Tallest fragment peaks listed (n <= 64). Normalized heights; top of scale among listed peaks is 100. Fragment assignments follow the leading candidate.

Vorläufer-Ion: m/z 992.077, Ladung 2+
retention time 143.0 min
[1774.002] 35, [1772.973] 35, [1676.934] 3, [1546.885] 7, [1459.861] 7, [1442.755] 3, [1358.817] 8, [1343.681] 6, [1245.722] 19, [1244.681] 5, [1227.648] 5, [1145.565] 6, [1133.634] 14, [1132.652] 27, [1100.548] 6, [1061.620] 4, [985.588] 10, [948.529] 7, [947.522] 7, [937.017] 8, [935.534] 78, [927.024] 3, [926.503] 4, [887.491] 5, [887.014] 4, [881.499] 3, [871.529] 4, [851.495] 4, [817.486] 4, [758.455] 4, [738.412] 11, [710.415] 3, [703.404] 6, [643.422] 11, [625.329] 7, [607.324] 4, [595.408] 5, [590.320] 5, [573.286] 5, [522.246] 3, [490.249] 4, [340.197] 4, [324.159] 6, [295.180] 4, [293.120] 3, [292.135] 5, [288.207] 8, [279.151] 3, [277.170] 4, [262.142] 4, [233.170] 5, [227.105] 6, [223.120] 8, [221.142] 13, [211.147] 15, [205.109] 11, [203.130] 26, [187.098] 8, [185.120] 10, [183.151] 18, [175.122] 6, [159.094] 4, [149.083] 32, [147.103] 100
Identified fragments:
  175.122 y1
  288.207 y2
  643.422 y5
  758.455 y6
  871.529 y7
  985.588 y8
  1132.652 y9
  1245.722 y10
  1358.817 y11
  1459.861 y12
  1546.885 y13
  1772.973 y15
  887.014 y15^2
  935.534 y16^2
  211.147 b2
  625.329 b6
  738.412 b7
  851.495 b8
  927.024 y16-NH3^2
  607.324 b6-H2O
  183.151 a2
  710.415 a7
  324.159 internal PPE
Putative peptide: IPPESTLIFNIDLLEIR 0.99
Chemical formula: C92H151N21O27 | Theoretical neutral mass: 1982.1088 Da | Bonds covered: 13 of 16 | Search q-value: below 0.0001 | Protein: Peptidyl-prolyl cis-trans isomerase FKBP14 (FKBP14, Q9NWM8) | Position in protein: 119-135 | Taxon: Homo sapiens | Stretches of unproven order: P3-E4, L13-E15

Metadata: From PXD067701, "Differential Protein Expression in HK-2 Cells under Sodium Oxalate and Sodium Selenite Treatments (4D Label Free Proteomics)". Sample origin: Homo sapiens. The sample: strain: HK-2; material: cells; treatment: sodium oxalate. Proteolysis was carried out with trypsin. Peptides were fragmented with HCD and the spectra were recorded on Q Exactive.